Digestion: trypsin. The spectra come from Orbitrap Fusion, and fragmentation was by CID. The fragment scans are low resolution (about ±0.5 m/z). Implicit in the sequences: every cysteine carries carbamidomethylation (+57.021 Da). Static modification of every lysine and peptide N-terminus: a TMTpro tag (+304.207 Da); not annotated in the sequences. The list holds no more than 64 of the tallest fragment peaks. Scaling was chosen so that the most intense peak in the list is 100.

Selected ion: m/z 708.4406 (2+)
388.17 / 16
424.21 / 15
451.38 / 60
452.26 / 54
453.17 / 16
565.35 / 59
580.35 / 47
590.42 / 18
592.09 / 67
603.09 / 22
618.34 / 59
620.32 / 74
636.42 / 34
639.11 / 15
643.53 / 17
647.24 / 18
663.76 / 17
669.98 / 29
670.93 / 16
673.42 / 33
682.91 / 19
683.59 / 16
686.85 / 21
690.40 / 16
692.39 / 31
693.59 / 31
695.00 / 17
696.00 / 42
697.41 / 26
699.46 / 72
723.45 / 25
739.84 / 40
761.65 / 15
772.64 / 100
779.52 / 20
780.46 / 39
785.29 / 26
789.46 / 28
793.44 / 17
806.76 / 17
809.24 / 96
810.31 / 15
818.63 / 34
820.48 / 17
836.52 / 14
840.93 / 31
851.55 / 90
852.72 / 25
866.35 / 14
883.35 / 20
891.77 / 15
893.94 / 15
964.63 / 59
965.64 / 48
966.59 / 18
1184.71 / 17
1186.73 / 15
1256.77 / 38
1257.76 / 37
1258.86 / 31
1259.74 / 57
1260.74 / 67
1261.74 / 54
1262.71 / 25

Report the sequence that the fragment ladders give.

The precursor at m/z 708.4406 with charge 2+ has a neutral mass of 1414.867 Da.

Start at 19.018 (water plus a proton) and follow the y series from the C-terminus:
y1 451.38: +432.36 = K(+304.21)
y2 580.35: +128.97 = E
y4 780.46: +200.11 = a gap that could be A + E, or L/I + S, or T + V
y5 851.55: +71.09 = A
y6 964.63: +113.08 = L/I
Intact peptide (MH+) less the final y ion: 451.24 = F with the terminal +304.21

b ions: N-terminus first, starting mass one proton (1.007):
b2 565.35: +564.34 = a gap that could be E + M, or F + L/I, or L/I + M(+15.99), or P + Y, after taking off the terminal +304.21
b3 636.42: +71.07 = A
b4 723.45: +87.03 = S
b5 836.52: +113.07 = L/I
Subtract the last b ion from the whole peptide (MH+, less water): 561.34 = a gap that could be E + K(+304.21)

Assigned peptide FIASIEK, theoretical mass 1414.868 Da. The mass differences alone cannot distinguish L from I.

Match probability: 99%
Interpreted peaks: 424.21 a1 | 451.38 y1 | 565.35 b2 | 580.35 y2 | 618.34 b3-H2O | 636.42 b3 | 699.46 parent-H2O++ | 723.45 b4 | 780.46 y4 | 836.52 b5 | 851.55 y5 | 852.72 y5 isotope | 964.63 y6